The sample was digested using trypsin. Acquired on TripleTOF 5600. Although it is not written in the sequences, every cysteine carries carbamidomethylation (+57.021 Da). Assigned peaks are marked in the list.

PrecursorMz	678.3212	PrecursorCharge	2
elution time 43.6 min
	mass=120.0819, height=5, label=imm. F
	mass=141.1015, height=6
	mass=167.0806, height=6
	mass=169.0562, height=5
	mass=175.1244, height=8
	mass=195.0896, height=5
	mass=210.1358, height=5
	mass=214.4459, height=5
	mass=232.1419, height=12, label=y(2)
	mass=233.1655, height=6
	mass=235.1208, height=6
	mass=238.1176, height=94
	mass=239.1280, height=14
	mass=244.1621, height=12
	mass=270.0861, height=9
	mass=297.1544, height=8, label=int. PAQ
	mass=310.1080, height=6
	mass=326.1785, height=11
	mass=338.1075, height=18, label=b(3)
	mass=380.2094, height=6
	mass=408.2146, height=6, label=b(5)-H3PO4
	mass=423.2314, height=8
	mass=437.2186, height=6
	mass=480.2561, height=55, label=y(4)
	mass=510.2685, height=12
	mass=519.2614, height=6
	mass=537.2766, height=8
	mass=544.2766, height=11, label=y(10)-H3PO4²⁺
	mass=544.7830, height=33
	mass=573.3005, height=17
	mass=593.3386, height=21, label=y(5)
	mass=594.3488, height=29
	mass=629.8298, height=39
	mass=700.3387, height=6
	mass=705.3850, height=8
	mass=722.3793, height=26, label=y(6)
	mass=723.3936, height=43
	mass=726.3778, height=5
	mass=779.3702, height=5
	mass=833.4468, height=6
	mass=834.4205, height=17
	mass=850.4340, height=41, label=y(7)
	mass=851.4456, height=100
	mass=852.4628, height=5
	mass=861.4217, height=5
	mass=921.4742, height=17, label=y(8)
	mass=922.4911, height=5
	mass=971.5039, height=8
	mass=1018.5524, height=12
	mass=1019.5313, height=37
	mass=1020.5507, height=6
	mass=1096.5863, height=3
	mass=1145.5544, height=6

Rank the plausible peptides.
LGS(+79.97)PAQELTFGR (confidence 99%)

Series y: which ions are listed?
y2, y4, y5, y6, y7 and y8.

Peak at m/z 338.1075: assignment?
What appears at m/z 338.1075 is b(3), namely the first 3 residues (LGS), charge 1+.